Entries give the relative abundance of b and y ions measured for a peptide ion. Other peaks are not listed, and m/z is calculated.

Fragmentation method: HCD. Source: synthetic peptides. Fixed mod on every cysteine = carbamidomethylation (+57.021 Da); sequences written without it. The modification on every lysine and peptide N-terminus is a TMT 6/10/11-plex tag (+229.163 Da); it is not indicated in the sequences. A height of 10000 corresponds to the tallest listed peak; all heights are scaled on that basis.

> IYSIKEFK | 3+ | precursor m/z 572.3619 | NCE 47
343.25 <10000> b1 / 376.28 <6802> y1 / 505.33 <1400> y4 2+
506.32 <5098> b2 / 523.34 <6001> y2 / 532.35 <900> b5 2+
561.87 <800> y5 2+ / 593.35 <7202> b3 / 596.87 <1200> b6 2+
605.38 <1100> y6 2+ / 652.39 <4099> y3 / 686.92 <1700> y7 2+
706.43 <2000> b4 / 1009.64 <600> y4

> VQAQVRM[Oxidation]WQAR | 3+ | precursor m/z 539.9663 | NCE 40
175.12 <10000> y1 / 246.16 <1686> y2 / 329.24 <4495> b1
374.21 <2360> y3 / 456.28 <3821> b6 2+ / 457.30 <8315> b2
528.33 <6069> b3 / 529.80 <562> b7 2+ / 560.29 <4045> y4
622.84 <337> b8 2+ / 645.33 <450> y10 2+ / 656.39 <6855> b4
686.87 <337> b9 2+ / 707.33 <450> y5 / 722.39 <562> b10 2+
755.46 <2135> b5

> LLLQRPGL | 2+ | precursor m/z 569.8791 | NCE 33
286.18 <5000> y3 / 343.25 <3750> b1 / 427.29 <10000> b5 2+
456.34 <3750> b2 / 683.42 <1250> y6 / 697.48 <1250> b4
796.50 <3750> y7

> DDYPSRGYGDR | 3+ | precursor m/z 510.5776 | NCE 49
175.12 <5601> y1 / 290.15 <200> y2 / 345.20 <2600> b1
347.17 <600> y3 / 362.18 <100> y6 2+ / 454.22 <500> y8 2+
460.22 <10000> b2 / 482.24 <100> b6 2+ / 510.23 <400> y4
535.75 <700> y9 2+ / 567.25 <1500> y5 / 593.27 <100> y10 2+
623.29 <1400> b3

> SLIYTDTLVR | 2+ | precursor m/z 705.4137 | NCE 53
175.12 <10000> y1 / 274.19 <1100> y2 / 317.20 <9902> b1
387.27 <500> y3 / 430.29 <7402> b2 / 488.32 <1801> y4
543.37 <4199> b3 / 603.35 <100> y5 / 706.43 <900> b4
807.48 <100> b5 / 922.51 <700> b6

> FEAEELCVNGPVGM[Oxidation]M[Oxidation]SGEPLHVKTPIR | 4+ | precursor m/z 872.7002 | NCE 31
175.12 <1100> y1 / 385.26 <600> y3 / 422.28 <300> y5 2+
486.30 <500> y4 / 506.28 <800> b2 / 540.35 <900> y7 2+
570.66 <300> y13 3+ / 577.32 <1200> b3 / 638.68 <1600> y15 3+
645.42 <2600> y9 2+ / 704.05 <4900> y17 3+ / 706.36 <3301> b4
723.06 <3899> y18 3+ / 738.45 <1500> y11 2+ / 761.07 <1600> y19 3+
781.96 <2900> y12 2+ / 794.09 <600> y20 3+ / 835.40 <10000> b5
847.44 <400> y21 3+ / 855.48 <2900> y13 2+ / 929.00 <1801> y14 2+
942.63 <500> y6 / 948.49 <9199> b6 / 957.51 <7500> y15 2+
1007.04 <1500> y16 2+ / 1055.57 <3401> y17 2+ / 1084.08 <3301> y18 2+
1108.52 <6299> b7 / 1141.10 <3601> y19 2+ / 1190.64 <1100> y20 2+
1207.59 <3401> b8 / 1289.83 <1300> y9 / 1321.63 <2400> b9
1378.65 <2100> b10

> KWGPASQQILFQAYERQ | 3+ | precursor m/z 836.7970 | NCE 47
147.08 <3201> y1 / 294.22 <3899> b1 2+ / 303.18 <4600> y2
387.26 <3101> b2 2+ / 415.77 <9302> b3 2+ / 464.29 <2500> b4 2+
499.81 <7300> b5 2+ / 543.33 <6001> b6 2+ / 587.43 <10000> b1
595.28 <1400> y4 / 607.36 <5400> b7 2+ / 666.32 <3999> y5
671.39 <5601> b8 2+ / 727.93 <500> b9 2+ / 773.51 <2000> b2
794.38 <1500> y6 / 830.53 <2800> b3 / 941.45 <2600> y7
998.62 <900> b5 / 1054.53 <2000> y8 / 1085.65 <900> b6
1167.62 <1300> y9 / 1213.71 <1100> b7 / 1295.67 <400> y10
1341.77 <400> b8

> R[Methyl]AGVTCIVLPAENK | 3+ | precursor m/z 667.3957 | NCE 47
200.65 <300> b1 2+ / 264.68 <300> b3 2+ / 310.18 <200> y3 2+
364.73 <1500> b5 2+ / 376.28 <4399> y1 / 394.23 <500> y5 2+
400.29 <400> b1 / 444.75 <10000> b6 2+ / 490.32 <4900> y2
501.29 <2900> b7 2+ / 550.83 <600> b8 2+ / 619.36 <3701> y3
627.41 <500> b4 / 690.40 <3799> y4 / 691.41 <1100> b11 2+
728.46 <1000> b5 / 787.45 <5801> y5 / 888.49 <2700> b6
900.54 <800> y6 / 1001.58 <1600> b7 / 1100.64 <500> b8